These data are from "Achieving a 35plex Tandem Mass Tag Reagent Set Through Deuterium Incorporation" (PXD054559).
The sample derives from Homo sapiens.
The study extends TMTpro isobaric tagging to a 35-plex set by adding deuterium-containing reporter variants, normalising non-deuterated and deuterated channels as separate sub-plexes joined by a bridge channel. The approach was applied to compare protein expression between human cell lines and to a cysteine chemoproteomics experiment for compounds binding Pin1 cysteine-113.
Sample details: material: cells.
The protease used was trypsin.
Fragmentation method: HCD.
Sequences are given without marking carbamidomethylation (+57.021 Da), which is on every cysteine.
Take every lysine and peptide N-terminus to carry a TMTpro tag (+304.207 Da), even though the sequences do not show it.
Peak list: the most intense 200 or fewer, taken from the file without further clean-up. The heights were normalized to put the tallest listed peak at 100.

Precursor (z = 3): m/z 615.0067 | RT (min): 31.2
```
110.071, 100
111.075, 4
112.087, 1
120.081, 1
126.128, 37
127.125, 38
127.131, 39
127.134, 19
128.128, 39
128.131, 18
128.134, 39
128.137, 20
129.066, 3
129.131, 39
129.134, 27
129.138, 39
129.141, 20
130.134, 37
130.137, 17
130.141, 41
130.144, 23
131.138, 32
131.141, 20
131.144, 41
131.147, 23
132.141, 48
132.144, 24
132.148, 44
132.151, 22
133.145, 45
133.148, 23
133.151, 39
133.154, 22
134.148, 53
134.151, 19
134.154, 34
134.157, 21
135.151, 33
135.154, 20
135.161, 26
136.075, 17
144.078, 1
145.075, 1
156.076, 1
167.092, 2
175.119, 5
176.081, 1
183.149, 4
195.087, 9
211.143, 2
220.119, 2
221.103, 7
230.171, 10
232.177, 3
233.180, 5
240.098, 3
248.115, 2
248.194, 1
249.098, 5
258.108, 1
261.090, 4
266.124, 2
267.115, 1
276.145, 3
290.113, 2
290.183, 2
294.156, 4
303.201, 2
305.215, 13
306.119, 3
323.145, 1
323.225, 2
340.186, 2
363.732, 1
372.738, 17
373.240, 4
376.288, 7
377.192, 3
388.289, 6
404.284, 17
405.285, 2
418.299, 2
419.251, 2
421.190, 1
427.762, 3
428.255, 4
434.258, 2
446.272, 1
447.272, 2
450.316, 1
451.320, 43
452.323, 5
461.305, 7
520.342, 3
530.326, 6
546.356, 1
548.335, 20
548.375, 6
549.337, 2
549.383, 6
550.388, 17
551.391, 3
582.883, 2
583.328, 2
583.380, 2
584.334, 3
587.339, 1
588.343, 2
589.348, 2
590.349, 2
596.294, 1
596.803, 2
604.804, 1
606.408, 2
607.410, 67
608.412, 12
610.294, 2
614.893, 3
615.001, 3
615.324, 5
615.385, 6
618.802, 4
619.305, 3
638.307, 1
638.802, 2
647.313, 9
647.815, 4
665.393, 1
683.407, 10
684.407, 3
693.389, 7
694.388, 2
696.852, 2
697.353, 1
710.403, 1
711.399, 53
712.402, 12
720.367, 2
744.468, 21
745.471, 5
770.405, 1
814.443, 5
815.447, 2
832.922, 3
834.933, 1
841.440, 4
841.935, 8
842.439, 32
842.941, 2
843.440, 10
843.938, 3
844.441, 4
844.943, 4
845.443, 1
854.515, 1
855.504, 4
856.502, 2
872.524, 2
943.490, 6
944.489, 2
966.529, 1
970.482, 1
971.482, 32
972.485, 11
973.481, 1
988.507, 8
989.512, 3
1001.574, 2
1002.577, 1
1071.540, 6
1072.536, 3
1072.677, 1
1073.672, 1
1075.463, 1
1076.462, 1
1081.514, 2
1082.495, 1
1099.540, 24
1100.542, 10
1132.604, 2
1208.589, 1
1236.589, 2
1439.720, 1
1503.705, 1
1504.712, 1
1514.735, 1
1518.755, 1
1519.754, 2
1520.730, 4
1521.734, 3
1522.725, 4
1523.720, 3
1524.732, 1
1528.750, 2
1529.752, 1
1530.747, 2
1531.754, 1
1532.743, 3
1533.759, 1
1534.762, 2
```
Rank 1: VGSYMEQHGVK
How sure: 99%
Elemental formula: C69[13C]14H133N17[15N]4O23S
Calculated mass: 1841.9955 Da
Precursor error: +1.5 ppm
Bond coverage: 10 of 10
Protein: Thioredoxin reductase 3 (TXNRD3, Q86VQ6)
Protein positions: 380-390
Organism: Homo sapiens
Order not fixed by the main ion series: none
Fragment matches:
* 451.320 = y1
* 550.388 = y2
* 607.410 = y3
* 744.468 = y4
* 372.738 = y4²⁺
* 872.524 = y5
* 1001.574 = y6
* 1132.604 = y7
* 1439.720 = y10
* 720.367 = y10²⁺
* 404.284 = b1
* 461.305 = b2
* 548.335 = b3
* 711.399 = b4
* 842.439 = b5
* 971.482 = b6
* 1099.540 = b7
* 1236.589 = b8
* 618.802 = b8²⁺
* 647.313 = b9²⁺
* 696.852 = b10²⁺
* 855.504 = y5-NH3
* 428.255 = y5-NH3²⁺
* 530.326 = b3-H2O
* 693.389 = b4-H2O
* 610.294 = b8-NH3²⁺
* 638.307 = b9-H2O²⁺
* 638.802 = b9-NH3²⁺
* 376.288 = a1
* 520.342 = a3
* 683.407 = a4
* 814.443 = a5
* 943.490 = a6
* 1071.540 = a7
* 615.001 = parent³⁺
* 167.092 = HG-CO internal
* 195.087 = HG internal
* 240.098 = EQ-H2O internal
* 258.108 = EQ internal
* 261.090 = ME internal
* 266.124 = QH internal
* 294.156 = HGV internal
* 323.145 = QHG internal
* 110.071 = H immonium
* 136.075 = Y immonium
* 305.215 = intact tag
* 126.128 = reporter
* 127.125 = reporter
* 127.131 = reporter
* 127.134 = reporter
* 128.128 = reporter
* 128.131 = reporter
* 128.134 = reporter
* 128.137 = reporter
* 129.131 = reporter
* 129.134 = reporter
* 129.138 = reporter
* 129.141 = reporter
* 130.134 = reporter
* 130.137 = reporter
* 130.141 = reporter
* 130.144 = reporter
* 131.138 = reporter
* 131.141 = reporter
* 131.144 = reporter
* 131.147 = reporter
* 132.141 = reporter
* 132.144 = reporter
* 132.148 = reporter
* 132.151 = reporter
* 133.145 = reporter
* 133.148 = reporter
* 133.151 = reporter
* 133.154 = reporter
* 134.148 = reporter
* 134.151 = reporter
* 134.154 = reporter
* 134.157 = reporter
* 135.151 = reporter
* 135.154 = reporter
* 135.161 = reporter
* 111.075 = H immonium isotope
* 373.240 = y4²⁺ isotope
* 405.285 = b1 isotope
* 452.323 = y1 isotope
* 549.337 = b3 isotope
* 551.391 = y2 isotope
* 608.412 = y3 isotope
* 619.305 = b8²⁺ isotope
* 647.815 = b9²⁺ isotope
* 684.407 = a4 isotope
* 694.388 = b4-H2O isotope
* 697.353 = b10²⁺ isotope
* 712.402 = b4 isotope
* 745.471 = y4 isotope
* 815.447 = a5 isotope
* 843.440 = b5 isotope
* 844.441 = b5 2nd isotope
* 845.443 = b5 3rd isotope
* 856.502 = y5-NH3 isotope
* 944.489 = a6 isotope
* 972.485 = b6 isotope
* 973.481 = b6 2nd isotope
* 1002.577 = y6 isotope
* 1072.536 = a7 isotope
* 1100.542 = b7 isotope